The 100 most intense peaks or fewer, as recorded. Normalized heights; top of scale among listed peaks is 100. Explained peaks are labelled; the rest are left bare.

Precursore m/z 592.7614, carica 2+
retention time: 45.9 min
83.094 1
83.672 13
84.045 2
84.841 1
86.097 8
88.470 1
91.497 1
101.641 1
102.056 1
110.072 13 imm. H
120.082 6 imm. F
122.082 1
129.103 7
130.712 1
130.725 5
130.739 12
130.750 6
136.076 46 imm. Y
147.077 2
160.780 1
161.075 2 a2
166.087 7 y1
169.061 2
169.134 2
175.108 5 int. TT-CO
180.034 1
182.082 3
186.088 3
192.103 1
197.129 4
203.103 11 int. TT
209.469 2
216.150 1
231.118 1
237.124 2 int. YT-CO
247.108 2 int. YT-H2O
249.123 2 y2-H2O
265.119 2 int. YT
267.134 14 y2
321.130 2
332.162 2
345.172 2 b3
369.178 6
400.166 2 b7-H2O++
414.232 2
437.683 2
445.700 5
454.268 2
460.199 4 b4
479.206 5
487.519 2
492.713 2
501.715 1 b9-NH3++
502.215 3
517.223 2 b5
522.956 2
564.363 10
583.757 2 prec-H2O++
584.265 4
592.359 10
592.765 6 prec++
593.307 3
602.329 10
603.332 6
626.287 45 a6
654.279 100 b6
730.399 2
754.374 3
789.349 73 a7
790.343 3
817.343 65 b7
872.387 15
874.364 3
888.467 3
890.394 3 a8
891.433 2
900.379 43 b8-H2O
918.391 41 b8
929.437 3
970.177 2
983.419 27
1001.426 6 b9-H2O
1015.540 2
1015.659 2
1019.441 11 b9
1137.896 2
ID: GMRDGHYTTF
Assignment confidence: secure, 99%
PTMs: none; Elemental formula: C51H73N15O16S; Calculated mass: 1183.5080 Da; Precursor mass error: +0.2 ppm; Matched intensity: 69%; Species: Homo sapiens; Observed mass: 1183.508 Da

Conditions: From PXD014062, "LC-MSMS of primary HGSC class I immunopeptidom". Sampled organism(s): Homo sapiens. Experimental condition: material: ovarian tumor tissue; clinical group: high-grade serous ovarian carcinoma; extract: MHC class I immunoprecipitated peptides (W6/32). Protease treatment was omitted before the peptides were measured. The instrument in this experiment was Q Exactive HF.